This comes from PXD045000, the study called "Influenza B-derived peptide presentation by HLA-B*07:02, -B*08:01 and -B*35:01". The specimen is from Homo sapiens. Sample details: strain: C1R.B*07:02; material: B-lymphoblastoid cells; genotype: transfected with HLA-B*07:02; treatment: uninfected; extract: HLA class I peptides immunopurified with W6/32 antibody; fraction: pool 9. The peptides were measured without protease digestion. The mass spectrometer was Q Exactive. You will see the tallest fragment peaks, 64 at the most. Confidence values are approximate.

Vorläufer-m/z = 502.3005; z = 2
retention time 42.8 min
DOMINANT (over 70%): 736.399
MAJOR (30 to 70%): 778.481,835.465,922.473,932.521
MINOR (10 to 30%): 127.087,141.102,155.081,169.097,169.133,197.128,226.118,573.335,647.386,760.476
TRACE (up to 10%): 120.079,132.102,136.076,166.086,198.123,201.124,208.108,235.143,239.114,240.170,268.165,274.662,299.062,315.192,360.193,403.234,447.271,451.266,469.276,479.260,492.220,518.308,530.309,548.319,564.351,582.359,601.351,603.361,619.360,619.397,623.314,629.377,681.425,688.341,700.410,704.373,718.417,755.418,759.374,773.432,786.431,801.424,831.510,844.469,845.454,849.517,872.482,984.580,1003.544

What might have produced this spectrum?
GPAPVIHTVL 99%

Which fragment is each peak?
132.10 = y1+ +L | 469.28 = y4+ +HTV | 582.36 = y5+ +I | 681.43 = y6+ +V | 778.48 = y7+ +P | 849.52 = y8+ +A | 155.08 = b2+ +GP | 226.12 = b3+ +A | 773.43 = b8+ | 451.27 = y4-H2O+ | 564.35 = y5-H2O+ | 760.48 = y7-H2O+ | 831.51 = y8-H2O+ | 208.11 = b3-H2O+ | 755.42 = b8-H2O+ | 127.09 = a2+ | 198.12 = a3+ | 268.17 = internal-APV | 447.27 = internal-PVIH | 548.32 = internal-PVIHT | 647.39 = internal-PVIHTV